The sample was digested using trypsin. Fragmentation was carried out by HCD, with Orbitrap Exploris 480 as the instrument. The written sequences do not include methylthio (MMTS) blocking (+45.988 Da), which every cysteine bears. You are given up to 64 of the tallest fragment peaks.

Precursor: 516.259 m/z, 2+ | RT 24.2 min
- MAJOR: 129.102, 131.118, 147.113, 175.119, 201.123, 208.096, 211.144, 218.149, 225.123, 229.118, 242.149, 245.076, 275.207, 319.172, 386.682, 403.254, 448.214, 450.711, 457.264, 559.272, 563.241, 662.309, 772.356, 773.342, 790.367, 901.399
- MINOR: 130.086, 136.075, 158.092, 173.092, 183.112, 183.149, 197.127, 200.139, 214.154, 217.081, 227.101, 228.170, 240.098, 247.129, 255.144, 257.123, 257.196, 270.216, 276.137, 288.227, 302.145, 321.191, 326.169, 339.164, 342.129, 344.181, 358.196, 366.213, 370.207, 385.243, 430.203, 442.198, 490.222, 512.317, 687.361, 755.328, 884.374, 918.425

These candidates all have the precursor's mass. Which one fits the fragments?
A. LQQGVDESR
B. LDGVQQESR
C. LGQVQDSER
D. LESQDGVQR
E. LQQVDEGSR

Option: E; peptide: LQQVDEGSR.

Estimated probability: 0.99
Fragment annotation:
  158.092 y1-NH3
  175.119 y1
  214.154 a2
  217.081 DE-CO internal
  225.123 b2-NH3
  242.149 b2
  245.076 DE internal
  257.123 QQ internal
  302.145 y3-NH3
  319.172 y3
  370.207 b3
  386.682 y7-H2O++
  430.203 y4-H2O
  448.214 y4
  450.711 y8-H2O++
  563.241 y5
  662.309 y6
  772.356 y7-H2O
  773.342 y7-NH3
  790.367 y7
  901.399 y8-NH3
  918.425 y8